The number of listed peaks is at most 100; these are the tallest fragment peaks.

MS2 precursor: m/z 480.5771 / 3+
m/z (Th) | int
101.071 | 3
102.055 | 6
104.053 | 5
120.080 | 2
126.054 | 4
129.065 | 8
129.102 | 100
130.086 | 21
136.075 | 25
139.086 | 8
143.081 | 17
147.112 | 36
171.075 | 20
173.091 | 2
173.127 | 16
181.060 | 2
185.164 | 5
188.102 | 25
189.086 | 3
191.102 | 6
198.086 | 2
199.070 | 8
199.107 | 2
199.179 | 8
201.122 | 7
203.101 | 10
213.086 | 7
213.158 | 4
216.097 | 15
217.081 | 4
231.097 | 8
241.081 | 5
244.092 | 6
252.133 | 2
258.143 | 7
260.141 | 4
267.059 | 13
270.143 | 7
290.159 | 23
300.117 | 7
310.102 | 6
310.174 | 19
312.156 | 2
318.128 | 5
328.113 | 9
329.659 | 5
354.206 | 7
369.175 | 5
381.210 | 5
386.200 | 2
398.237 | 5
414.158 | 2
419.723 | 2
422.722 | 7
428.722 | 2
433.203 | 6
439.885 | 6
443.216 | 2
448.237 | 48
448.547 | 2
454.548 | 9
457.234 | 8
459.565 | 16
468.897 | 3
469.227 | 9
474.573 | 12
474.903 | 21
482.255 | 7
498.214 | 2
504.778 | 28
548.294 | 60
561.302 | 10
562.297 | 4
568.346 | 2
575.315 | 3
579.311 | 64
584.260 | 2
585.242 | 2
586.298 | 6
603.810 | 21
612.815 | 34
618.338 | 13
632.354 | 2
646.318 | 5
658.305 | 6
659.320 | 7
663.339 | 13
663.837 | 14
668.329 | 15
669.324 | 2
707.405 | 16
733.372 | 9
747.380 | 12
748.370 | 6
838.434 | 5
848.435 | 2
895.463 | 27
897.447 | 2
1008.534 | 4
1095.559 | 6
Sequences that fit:
* NTESLGMKPTAYK	99%
Modified residues: none | Precursor error: -2.2 ppm | Observed mass: 1438.709 Da
Fragment matches: 147.112 -> y1 +K; 310.174 -> y2 +Y; 381.210 -> y3 +A; 482.255 -> y4 +T; 579.311 -> y5 +P; 290.159 -> y5^2; 707.405 -> y6 +K; 354.206 -> y6^2; 419.723 -> y7^2 +M; 895.463 -> y8 +G; 448.237 -> y8^2; 504.778 -> y9^2 +L; 548.294 -> y10^2 +S; 612.815 -> y11^2 +E; 663.339 -> y12^2 +T; 216.097 -> b2 +NT; 129.102 -> y1-H2O; 130.086 -> y1-NH3; 561.302 -> y5-H2O; 603.810 -> y11-H2O^2; 198.086 -> b2-H2O; 199.070 -> b2-NH3; 328.113 -> b3-NH3; 414.158 -> b4-H2O; 584.260 -> b6-H2O; 585.242 -> b6-NH3; 188.102 -> a2; 474.573 -> precursor-H2O^3; 474.903 -> precursor-NH3^3; 173.091 -> int. TA; 173.127 -> int. SL-CO; 189.086 -> int. ES-CO; 199.107 -> int. PT; 201.122 -> int. SL; 203.101 -> int. TE-CO; 213.086 -> int. TE-H2O; 217.081 -> int. ES; 231.097 -> int. TE; 252.133 -> int. PTA-H2O; 258.143 -> int. SLG; 260.141 -> int. MK; 270.143 -> int. PTA; 300.117 -> int. TES-H2O; 318.128 -> int. TES; 398.237 -> int. KPTA; 433.203 -> int. PTAY; 102.055 -> imm E; 104.053 -> imm M; 136.075 -> imm Y; 663.837 -> y12^2 13C

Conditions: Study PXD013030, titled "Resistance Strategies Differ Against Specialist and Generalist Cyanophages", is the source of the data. Conditions of this sample: organism: Synechococcus; treatment: cyanophage infection. Digestion protease: trypsin. The mass spectrometer used was Q Exactive, with HCD as the fragmentation method.